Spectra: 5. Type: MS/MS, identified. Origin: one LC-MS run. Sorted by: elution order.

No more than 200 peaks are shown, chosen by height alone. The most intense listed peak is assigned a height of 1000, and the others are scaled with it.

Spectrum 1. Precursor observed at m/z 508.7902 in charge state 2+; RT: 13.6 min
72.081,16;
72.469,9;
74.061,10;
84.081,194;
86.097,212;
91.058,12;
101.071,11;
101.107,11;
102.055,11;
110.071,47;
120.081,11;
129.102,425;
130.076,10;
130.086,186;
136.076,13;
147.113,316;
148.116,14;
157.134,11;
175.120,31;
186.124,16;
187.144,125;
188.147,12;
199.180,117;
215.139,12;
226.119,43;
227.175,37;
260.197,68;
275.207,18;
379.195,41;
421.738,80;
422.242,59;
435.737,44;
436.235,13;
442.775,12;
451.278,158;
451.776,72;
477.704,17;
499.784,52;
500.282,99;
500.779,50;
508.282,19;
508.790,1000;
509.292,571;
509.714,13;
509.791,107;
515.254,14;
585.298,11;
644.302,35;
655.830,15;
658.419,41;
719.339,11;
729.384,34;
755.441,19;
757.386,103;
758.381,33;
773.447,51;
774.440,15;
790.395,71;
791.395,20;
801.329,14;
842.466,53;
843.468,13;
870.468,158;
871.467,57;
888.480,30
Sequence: DKDRELLK
Conf.: near certain
Alternatives: nothing close
Share of listed intensity explained: 85%; Taxon: Nasonia vitripennis; Order not shown by the fragments: none
Peak assignments: 147.113 is y1, 260.197 is y2, 658.419 is y5, 773.447 is y6, 451.278 is y7²⁺, 515.254 is b4, 644.302 is b5, 757.386 is b6, 379.195 is b6²⁺, 870.468 is b7, 435.737 is b7²⁺, 129.102 is y1-H2O, 130.086 is y1-NH3, 755.441 is y6-H2O, 226.119 is b2-H2O, 729.384 is a6, 842.466 is a7, 499.784 is p-H2O²⁺, 500.282 is p-NH3²⁺, 508.790 is p²⁺, 199.180 is LL-CO internal, 227.175 is LL internal, 84.081 is Imm-K-NH3, 86.097 is Imm-L/I, 101.107 is Imm-K, 102.055 is Imm-E, 148.116 is y1 M+1, 436.235 is b7²⁺ M+1, 451.776 is y7²⁺ M+1, 500.779 is p-NH3²⁺ M+1, 509.292 is p²⁺ M+1, 509.791 is p²⁺ M+2, 843.468 is a7 M+1, 871.467 is b7 M+1

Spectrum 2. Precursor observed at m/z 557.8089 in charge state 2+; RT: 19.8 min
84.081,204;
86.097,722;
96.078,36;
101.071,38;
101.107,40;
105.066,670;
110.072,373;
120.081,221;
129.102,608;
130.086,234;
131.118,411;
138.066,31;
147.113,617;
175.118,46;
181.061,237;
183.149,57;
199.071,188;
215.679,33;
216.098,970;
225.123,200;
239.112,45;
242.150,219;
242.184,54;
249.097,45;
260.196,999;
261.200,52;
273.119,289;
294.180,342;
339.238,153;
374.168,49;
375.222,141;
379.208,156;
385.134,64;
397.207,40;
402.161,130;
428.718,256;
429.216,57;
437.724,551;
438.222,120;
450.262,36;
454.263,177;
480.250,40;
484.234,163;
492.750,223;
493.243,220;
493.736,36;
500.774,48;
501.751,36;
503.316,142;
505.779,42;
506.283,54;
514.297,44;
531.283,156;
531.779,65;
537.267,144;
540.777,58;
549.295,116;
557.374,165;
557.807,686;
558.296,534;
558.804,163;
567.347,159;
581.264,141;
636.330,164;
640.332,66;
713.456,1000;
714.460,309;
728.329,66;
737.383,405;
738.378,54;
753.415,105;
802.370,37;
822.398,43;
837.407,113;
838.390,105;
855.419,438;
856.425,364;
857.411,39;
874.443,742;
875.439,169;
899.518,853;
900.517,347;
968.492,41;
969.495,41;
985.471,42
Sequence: SQGEPIKDLK
Conf.: near certain
Alternatives: nothing close
Share of listed intensity explained: 56%; Order not shown by the fragments: P5-I6
Peak assignments: 147.113 is y1, 260.196 is y2, 375.222 is y3, 503.316 is y4, 713.456 is y6, 899.518 is y8, 450.262 is y8²⁺, 514.297 is y9²⁺, 216.098 is b2, 273.119 is b3, 402.161 is b4, 855.419 is b8, 129.102 is y1-H2O, 130.086 is y1-NH3, 242.184 is y2-H2O, 505.779 is y9-NH3²⁺, 199.071 is b2-NH3, 385.134 is b4-NH3, 837.407 is b8-H2O, 838.390 is b8-NH3, 374.168 is a4, 549.295 is p-NH3²⁺, 557.807 is p²⁺, 339.238 is PIK internal, 397.207 is GEPI internal, 454.263 is PIKD internal, 567.347 is PIKDL internal, 84.081 is Imm-K-NH3, 86.097 is Imm-L/I, 101.071 is Imm-Q, 101.107 is Imm-K, 261.200 is y2 M+1, 714.460 is y6 M+1, 856.425 is b8 M+1, 900.517 is y8 M+1
Further peaks fit a co-eluting peptide: IQHTVNEFK (2+, m/z 558.29): 242.150 is b2, 294.180 is y2, 379.208 is b3, 537.267 is y4, 636.330 is y5, 737.383 is y6, 874.443 is y7

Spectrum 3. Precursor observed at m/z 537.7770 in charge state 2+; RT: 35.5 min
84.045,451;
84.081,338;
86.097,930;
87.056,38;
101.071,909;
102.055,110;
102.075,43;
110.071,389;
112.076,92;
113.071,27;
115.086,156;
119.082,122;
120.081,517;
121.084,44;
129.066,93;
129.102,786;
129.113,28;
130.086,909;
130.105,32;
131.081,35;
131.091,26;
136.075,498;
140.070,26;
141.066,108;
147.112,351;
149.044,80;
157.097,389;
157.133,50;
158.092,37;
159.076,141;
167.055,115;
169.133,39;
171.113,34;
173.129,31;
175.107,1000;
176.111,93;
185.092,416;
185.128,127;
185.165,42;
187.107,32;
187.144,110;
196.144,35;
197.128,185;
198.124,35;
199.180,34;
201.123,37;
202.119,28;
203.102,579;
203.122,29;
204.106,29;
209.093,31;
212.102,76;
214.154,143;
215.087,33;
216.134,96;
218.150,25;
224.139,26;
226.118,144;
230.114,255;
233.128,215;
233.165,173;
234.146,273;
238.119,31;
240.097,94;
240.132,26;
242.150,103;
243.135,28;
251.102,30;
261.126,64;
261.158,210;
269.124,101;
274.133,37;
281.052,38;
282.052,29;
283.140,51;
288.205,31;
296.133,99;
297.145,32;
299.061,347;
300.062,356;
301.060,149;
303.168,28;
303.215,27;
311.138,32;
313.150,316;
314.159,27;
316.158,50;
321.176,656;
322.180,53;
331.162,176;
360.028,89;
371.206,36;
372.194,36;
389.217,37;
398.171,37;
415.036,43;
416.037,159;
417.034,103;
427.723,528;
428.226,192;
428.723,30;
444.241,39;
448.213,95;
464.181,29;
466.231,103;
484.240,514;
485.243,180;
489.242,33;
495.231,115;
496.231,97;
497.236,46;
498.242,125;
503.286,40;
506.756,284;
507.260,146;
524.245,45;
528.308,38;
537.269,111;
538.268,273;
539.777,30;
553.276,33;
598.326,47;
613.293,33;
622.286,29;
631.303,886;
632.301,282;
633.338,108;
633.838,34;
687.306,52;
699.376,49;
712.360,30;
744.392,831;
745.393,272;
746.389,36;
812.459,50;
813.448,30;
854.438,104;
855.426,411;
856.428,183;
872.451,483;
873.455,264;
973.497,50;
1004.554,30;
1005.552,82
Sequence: TTQIFYSSK
Conf.: near certain
Alternatives: nothing close
Share of listed intensity explained: 67%; Taxon: Nasonia vitripennis; Order not shown by the fragments: none
Peak assignments: 147.112 is y1, 234.146 is y2, 321.176 is y3, 484.240 is y4, 631.303 is y5, 316.158 is y5²⁺, 744.392 is y6, 872.451 is y7, 973.497 is y8, 203.102 is b2, 331.162 is b3, 444.241 is b4, 129.102 is y1-H2O, 130.086 is y1-NH3, 216.134 is y2-H2O, 466.231 is y4-H2O, 613.293 is y5-H2O, 854.438 is y7-H2O, 855.426 is y7-NH3, 427.723 is y7-H2O²⁺, 185.092 is b2-H2O, 313.150 is b3-H2O, 175.107 is a2, 303.168 is a3, 202.119 is TQ-CO internal, 212.102 is TQ-H2O internal, 214.154 is QI-CO internal, 230.114 is TQ internal, 233.165 is IF-CO internal, 242.150 is QI internal, 251.102 is YS internal, 261.158 is IF internal, 311.138 is FY internal, 389.217 is QIF internal, 398.171 is FYS internal, 84.045 is Imm-Q-NH3, 84.081 is Imm-K-NH3, 86.097 is Imm-L/I, 101.071 is Imm-Q, 120.081 is Imm-F, 136.075 is Imm-Y, 102.075 is Imm-Q M+1, 121.084 is Imm-F M+1, 130.105 is y1-H2O M+1, 131.091 is y1-NH3 M+1, 176.111 is a2 M+1, 204.106 is b2 M+1, 322.180 is y3 M+1, 428.226 is y7-H2O²⁺ M+1, 632.301 is y5 M+1, 745.393 is y6 M+1, 873.455 is y7 M+1
Further peaks fit a co-eluting peptide: RQEAINSGAYDFSR (3+, m/z 538.59): 485.243 is b4, 524.245 is y4, 598.326 is b5, 687.306 is y5, 856.428 is b8

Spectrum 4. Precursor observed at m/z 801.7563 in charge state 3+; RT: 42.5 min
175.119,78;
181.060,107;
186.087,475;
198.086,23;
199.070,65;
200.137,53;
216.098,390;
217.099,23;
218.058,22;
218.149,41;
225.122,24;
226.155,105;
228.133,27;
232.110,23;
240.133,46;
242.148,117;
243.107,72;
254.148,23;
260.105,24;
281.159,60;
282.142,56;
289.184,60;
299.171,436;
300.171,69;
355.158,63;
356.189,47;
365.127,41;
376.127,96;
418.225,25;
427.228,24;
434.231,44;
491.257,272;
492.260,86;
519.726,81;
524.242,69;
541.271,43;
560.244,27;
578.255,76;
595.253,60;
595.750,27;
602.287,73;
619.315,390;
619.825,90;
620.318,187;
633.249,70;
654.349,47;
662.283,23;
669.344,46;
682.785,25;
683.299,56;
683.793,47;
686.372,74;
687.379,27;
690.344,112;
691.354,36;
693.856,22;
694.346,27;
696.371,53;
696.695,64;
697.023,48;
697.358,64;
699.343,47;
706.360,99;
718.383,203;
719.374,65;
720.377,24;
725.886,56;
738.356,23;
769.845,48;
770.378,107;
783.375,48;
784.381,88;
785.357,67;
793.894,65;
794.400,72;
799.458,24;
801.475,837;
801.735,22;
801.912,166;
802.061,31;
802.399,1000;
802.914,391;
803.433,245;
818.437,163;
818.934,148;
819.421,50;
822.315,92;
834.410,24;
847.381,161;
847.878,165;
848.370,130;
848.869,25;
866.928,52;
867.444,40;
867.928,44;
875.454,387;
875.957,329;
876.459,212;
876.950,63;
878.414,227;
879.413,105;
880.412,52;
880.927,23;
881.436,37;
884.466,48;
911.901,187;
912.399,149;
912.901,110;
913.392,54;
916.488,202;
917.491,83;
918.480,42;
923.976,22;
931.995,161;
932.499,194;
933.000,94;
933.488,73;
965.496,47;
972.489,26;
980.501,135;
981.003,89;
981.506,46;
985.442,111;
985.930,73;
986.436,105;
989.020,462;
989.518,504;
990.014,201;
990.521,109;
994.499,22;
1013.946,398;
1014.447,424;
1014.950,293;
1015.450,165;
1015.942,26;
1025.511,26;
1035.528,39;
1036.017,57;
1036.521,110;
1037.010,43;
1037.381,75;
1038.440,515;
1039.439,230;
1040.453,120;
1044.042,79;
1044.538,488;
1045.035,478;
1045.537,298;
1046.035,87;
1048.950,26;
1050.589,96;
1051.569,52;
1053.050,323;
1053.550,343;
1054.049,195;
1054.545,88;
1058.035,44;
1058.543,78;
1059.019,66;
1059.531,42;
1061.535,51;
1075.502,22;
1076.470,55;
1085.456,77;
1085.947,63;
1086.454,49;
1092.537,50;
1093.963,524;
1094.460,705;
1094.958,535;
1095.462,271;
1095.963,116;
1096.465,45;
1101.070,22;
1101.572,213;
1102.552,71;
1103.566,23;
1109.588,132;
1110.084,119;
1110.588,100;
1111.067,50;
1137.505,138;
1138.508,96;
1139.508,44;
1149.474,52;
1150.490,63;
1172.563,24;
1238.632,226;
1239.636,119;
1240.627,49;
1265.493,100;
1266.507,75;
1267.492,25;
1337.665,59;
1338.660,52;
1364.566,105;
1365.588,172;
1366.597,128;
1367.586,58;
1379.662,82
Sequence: NAIQNLNGQLVHGQPIKC(+57.02)EAAK
Conf.: near certain
Alternatives: nothing close
Share of listed intensity explained: 34%; Order not shown by the fragments: N1-A2, G8-Q9, A21-K22
Peak assignments: 218.149 is y2, 289.184 is y3, 418.225 is y4, 578.255 is y5, 706.360 is y6, 819.421 is y7, 916.488 is y8, 1044.538 is y9, 1101.572 is y10, 1238.632 is y11, 619.825 is y11²⁺, 669.344 is y12²⁺, 725.886 is y13²⁺, 818.437 is y15²⁺, 875.454 is y16²⁺, 931.995 is y17²⁺, 989.020 is y18²⁺, 1053.050 is y19²⁺, 1109.588 is y20²⁺, 186.087 is b2, 299.171 is b3, 427.228 is b4, 541.271 is b5, 654.349 is b6, 1058.035 is b19²⁺, 200.137 is y2-H2O, 560.244 is y5-H2O, 866.928 is y16-NH3²⁺, 980.501 is y18-NH3²⁺, 1044.042 is y19-H2O²⁺, 1101.070 is y20-NH3²⁺, 281.159 is b3-H2O, 282.142 is b3-NH3, 524.242 is b5-NH3, 356.189 is IQN internal, 699.343 is PIKC(+57.02)EA internal, 300.171 is b3 M+1, 818.934 is y15²⁺ M+1, 875.957 is y16²⁺ M+1, 876.459 is y16²⁺ M+2, 917.491 is y8 M+1, 932.499 is y17²⁺ M+1, 933.000 is y17²⁺ M+2, 981.003 is y18-NH3²⁺ M+1, 981.506 is y18-NH3²⁺ M+2, 989.518 is y18²⁺ M+1, 990.014 is y18²⁺ M+2, 990.521 is y18²⁺ M+3, 1045.537 is y9 M+1, 1053.550 is y19²⁺ M+1, 1054.049 is y19²⁺ M+2, 1054.545 is y19²⁺ M+3, 1058.543 is b19²⁺ M+1, 1110.084 is y20²⁺ M+1, 1110.588 is y20²⁺ M+2, 1239.636 is y11 M+1

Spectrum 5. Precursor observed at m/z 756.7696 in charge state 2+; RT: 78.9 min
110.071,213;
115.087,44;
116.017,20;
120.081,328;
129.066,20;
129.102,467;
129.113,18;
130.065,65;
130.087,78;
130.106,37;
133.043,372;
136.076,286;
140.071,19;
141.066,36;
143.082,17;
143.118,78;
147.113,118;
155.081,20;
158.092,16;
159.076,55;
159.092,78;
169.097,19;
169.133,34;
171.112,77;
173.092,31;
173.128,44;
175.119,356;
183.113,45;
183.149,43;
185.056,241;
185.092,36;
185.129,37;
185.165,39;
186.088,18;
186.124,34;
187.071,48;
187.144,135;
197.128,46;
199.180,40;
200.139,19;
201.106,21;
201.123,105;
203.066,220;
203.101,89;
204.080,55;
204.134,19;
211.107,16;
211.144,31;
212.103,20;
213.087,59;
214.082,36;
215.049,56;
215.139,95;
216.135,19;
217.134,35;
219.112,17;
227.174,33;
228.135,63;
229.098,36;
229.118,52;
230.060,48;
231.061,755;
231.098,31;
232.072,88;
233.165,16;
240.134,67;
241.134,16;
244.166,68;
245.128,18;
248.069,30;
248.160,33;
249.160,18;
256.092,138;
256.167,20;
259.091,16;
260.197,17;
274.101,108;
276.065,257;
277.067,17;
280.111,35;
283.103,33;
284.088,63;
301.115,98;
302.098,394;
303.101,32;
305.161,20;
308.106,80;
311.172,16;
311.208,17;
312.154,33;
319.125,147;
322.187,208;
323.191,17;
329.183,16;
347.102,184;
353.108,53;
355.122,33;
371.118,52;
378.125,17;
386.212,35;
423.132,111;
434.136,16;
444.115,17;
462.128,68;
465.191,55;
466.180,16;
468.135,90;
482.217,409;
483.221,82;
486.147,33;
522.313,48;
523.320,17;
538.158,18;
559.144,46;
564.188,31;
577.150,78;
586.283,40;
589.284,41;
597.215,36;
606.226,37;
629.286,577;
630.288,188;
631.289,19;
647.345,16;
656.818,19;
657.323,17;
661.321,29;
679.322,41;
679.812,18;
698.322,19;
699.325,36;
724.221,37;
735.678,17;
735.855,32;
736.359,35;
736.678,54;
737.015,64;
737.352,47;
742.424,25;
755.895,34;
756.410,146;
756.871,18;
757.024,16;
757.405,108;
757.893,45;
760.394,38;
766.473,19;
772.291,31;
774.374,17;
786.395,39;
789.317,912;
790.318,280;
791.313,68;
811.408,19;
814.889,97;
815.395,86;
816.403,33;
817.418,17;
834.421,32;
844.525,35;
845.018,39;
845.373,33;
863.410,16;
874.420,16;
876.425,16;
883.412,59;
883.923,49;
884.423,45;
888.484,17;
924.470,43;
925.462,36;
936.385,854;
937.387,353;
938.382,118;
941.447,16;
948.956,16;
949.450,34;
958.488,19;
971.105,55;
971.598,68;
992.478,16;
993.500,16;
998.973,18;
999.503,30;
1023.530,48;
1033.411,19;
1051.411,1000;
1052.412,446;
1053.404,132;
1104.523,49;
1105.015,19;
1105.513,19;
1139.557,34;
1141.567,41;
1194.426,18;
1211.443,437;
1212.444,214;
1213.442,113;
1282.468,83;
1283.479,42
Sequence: DDAC(+57.02)DFC(+57.02)FC(+57.02)FR
Conf.: near certain
Alternatives: nothing close
Share of listed intensity explained: 58%; Order not shown by the fragments: none
Peak assignments: 175.119 is y1, 322.187 is y2, 482.217 is y3, 629.286 is y4, 789.317 is y5, 936.385 is y6, 1051.411 is y7, 1211.443 is y8, 606.226 is y8²⁺, 1282.468 is y9, 231.061 is b2, 302.098 is b3, 462.128 is b4, 577.150 is b5, 724.221 is b6, 158.092 is y1-NH3, 305.161 is y2-NH3, 465.191 is y3-NH3, 772.291 is y5-NH3, 597.215 is y8-H2O²⁺, 284.088 is b3-H2O, 444.115 is b4-H2O, 559.144 is b5-H2O, 203.066 is a2, 274.101 is a3, 434.136 is a4, 159.076 is DA-CO internal, 187.071 is DA internal, 248.069 is C(+57.02)D-CO internal, 276.065 is C(+57.02)D internal, 280.111 is FC(+57.02)-CO internal, 308.106 is FC(+57.02) internal, 347.102 is DAC(+57.02) internal, 423.132 is C(+57.02)DF internal, 468.135 is C(+57.02)FC(+57.02) internal, 120.081 is Imm-F, 129.113 is Imm-R, 133.043 is Imm-C(cam), 277.067 is C(+57.02)D internal M+1, 303.101 is b3 M+1, 323.191 is y2 M+1, 483.221 is y3 M+1, 630.288 is y4 M+1, 631.289 is y4 M+2, 790.318 is y5 M+1, 937.387 is y6 M+1, 1052.412 is y7 M+1, 1212.444 is y8 M+1, 1213.442 is y8 M+2, 1283.479 is y9 M+1

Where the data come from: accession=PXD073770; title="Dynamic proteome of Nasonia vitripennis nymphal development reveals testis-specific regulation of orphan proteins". This one is from Nasonia vitripennis. The protein sample was treated with trypsin for digestion. MS/MS acquired on Q Exactive HF.